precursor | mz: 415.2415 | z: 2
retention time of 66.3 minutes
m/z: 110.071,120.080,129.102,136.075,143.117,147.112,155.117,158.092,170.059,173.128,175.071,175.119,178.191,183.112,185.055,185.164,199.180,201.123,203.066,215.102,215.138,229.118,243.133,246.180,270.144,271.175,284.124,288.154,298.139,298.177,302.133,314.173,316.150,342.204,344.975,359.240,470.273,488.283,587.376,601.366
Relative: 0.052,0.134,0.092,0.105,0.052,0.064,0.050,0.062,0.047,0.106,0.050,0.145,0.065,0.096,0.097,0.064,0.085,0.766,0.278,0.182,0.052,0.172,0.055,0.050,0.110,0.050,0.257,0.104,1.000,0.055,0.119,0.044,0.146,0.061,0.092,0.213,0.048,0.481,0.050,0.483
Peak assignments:
ion	m/z
y1 +R	175.119
y3 +AL	359.240
y4 +E	488.283
y5 +L	601.366
b2 +DL	229.118
b3 +L	342.204
y1-NH3	158.092
y2-NH3	271.175
y4-H2O	470.273
a2	201.123
internal-LEA	314.173
Plausible peptides: {"DLLEALR": 0.80, "DLIEAIR": 0.15}
Measured neutral mass: 828.468 Da

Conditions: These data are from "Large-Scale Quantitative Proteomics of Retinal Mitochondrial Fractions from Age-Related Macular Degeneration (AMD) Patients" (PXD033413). The sample was taken from Homo sapiens. The enzyme used for digestion was trypsin. Note that the instrument was Orbitrap Fusion Lumos.